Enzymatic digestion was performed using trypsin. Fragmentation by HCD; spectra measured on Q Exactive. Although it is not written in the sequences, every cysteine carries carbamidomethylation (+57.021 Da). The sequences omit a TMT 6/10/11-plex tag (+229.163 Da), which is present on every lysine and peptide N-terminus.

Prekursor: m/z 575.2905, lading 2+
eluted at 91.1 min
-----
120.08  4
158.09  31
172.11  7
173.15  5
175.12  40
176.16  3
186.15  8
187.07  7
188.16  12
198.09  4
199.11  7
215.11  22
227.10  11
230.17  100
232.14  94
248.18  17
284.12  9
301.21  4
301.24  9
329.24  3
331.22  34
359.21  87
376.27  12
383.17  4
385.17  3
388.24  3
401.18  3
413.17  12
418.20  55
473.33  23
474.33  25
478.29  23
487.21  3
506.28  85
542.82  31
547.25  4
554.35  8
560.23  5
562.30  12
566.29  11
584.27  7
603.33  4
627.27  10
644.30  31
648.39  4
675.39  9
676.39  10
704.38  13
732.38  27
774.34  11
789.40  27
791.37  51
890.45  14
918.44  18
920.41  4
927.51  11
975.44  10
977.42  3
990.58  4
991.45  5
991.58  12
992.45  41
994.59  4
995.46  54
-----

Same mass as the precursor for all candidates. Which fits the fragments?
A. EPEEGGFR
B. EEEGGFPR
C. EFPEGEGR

Candidate C: EFPEGEGR.

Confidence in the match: very strong
Matched peaks:
ion	m/z
y1	175.12
y2	232.14
y4	418.20
y5	547.25
y6	644.30
y7	791.37
b1	359.21
b2	506.28
b3	603.33
b4	732.38
b5	789.40
b6	918.44
y1-NH3	158.09
y2-NH3	215.11
y4-NH3	401.18
y6-NH3	627.27
y7-NH3	774.34
a1	331.22
a2	478.29
a4	704.38
a6	890.45
p-H2O++	566.29
int EG	187.07
int PE-CO	199.11
int PE	227.10
int PEG	284.12
int PEGE	413.17
Imm-F	120.08
intact tag	230.17